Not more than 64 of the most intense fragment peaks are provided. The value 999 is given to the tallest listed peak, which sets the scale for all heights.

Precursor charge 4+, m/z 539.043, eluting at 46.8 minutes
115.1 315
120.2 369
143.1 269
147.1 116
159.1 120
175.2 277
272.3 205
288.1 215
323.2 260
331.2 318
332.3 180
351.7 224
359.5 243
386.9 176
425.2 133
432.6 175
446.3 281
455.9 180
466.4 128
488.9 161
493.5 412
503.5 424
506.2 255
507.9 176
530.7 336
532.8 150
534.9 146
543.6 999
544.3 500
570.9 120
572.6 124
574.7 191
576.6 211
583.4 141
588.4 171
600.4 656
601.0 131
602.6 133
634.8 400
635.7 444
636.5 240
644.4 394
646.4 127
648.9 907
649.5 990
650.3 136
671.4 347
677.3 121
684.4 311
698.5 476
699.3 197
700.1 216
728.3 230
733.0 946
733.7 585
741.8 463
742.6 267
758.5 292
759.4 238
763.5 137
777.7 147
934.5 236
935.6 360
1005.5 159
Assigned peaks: 175.2 y1 | 331.2 y3 | 446.3 y4 | 272.3 y5(2+) | 600.4 y6 | 671.4 y7 | 758.5 y8 | 493.5 b8(2+) | 648.9 b11(2+) | 698.5 b12(2+) | 741.8 b13(2+) | 777.7 b14(2+) | 733.0 b13-H2O(2+) | 583.4 b10-H2O(2+) or y6-NH3 | 120.2 imm F
Possible peptides:
1) IREFARPDTPIVSAGPDGVR, 99%
Modified residues: none | Molecular formula: C94H153N29O29 | Theoretical neutral mass: 2152.1389 Da | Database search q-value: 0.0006 | Organism: Methylorubrum extorquens | Precursor neutral mass: 2152.143 Da

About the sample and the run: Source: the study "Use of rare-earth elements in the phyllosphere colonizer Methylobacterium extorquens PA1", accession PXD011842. Organism: Methylorubrum extorquens PA1. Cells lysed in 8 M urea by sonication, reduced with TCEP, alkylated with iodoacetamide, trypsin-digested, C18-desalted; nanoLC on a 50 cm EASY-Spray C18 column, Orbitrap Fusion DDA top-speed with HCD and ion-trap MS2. The sample: strain: PA1; material: bacterial cells. Enzymatic digestion was performed using trypsin. Recorded with HCD fragmentation (instrument: Orbitrap Fusion). Expect fragment mass errors of up to 0.5 m/z.